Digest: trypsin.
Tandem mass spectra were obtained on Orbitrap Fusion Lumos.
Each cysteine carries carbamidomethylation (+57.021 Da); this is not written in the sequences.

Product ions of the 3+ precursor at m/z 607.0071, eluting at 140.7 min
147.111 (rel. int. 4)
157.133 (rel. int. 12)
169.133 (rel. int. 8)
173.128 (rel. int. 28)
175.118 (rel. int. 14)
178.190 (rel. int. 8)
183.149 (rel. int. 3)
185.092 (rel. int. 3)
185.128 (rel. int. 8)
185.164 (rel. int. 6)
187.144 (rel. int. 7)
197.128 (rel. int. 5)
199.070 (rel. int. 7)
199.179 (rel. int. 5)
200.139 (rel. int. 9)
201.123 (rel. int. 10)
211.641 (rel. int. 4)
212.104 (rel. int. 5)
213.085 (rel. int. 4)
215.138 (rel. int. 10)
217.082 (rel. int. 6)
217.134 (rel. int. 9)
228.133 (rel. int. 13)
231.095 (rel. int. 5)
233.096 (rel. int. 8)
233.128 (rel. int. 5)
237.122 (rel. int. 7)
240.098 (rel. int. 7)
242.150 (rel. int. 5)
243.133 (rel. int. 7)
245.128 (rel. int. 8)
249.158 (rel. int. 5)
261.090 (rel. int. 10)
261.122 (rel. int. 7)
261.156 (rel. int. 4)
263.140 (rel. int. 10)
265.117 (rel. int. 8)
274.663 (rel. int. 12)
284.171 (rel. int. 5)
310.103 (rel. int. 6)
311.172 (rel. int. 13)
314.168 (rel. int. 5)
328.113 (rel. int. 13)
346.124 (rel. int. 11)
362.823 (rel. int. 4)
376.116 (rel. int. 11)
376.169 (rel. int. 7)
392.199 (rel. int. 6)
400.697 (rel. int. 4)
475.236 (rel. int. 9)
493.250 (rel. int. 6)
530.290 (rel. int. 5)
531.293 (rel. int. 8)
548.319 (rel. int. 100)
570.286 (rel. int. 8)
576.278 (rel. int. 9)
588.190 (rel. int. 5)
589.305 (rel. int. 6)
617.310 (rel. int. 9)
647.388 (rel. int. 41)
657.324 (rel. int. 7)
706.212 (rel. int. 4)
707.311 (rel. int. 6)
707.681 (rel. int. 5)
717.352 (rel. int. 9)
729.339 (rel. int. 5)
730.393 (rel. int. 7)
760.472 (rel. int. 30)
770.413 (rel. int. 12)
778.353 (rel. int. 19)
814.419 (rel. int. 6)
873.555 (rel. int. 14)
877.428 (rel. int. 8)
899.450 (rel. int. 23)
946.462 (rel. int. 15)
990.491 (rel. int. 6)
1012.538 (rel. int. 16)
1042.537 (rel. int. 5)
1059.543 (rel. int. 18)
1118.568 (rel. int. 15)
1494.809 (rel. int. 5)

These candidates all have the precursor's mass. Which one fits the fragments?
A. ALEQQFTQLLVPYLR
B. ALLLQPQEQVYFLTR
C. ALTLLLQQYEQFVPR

(A)
b and y ion matches: 12 for A, 2 for B and 2 for C.

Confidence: very strong, 99%
Explained peaks: a2 157.133, y1 175.118, b2 185.128, y4(2+) 274.663, b3 314.168, y4-17 531.293, y4 548.319, b5 570.286, y5 647.388, b6 717.352, y6 760.472, y7 873.555, b8 946.462, b9 1059.543
Apparently also in the isolation window: LTPFMLGALVAMYEHK, 3+, precursor 607.65. Ions: y1 147.111, b2 215.138, y2 284.171, y4 576.278, y6 778.353, y7 877.428, y10 1118.568